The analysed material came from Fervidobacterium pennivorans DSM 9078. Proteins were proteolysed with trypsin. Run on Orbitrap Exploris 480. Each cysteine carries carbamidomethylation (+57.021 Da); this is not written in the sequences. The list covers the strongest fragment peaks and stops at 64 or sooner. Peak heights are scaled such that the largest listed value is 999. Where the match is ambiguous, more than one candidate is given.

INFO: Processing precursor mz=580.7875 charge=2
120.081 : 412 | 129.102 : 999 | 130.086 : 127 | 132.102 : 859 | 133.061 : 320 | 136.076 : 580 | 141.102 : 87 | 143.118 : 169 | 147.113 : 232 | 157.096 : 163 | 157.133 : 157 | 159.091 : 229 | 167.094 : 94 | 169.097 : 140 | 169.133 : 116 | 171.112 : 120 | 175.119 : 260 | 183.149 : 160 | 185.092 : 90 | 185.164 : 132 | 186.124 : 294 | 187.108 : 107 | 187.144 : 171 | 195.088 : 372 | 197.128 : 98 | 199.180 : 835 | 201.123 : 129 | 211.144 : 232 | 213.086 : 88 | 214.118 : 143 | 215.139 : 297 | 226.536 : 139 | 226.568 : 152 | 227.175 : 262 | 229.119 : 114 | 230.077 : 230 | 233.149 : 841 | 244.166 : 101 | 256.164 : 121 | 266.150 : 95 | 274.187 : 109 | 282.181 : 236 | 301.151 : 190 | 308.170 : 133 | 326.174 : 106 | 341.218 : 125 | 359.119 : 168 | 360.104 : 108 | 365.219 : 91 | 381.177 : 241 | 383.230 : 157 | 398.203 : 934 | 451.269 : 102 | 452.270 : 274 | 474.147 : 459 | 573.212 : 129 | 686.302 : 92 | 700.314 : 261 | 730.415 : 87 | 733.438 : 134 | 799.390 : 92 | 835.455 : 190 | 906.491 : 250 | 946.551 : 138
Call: LINDEDVETL, 0.99
PTMs: none; Theoretical neutral mass: 1159.5608 Da; Matched intensity: 29%; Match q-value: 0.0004; Taxon: Fervidobacterium pennivorans; Neutral mass: 1159.560 Da
Ions assigned: 132.102 is y1, 199.180 is a2, 215.139 is y2-H2O, 227.175 is b2, 233.149 is y2, 341.218 is b3, 359.119 is int NDE, 360.104 is int DED, 474.147 is int NDED, 700.314 is b6, 799.390 is b7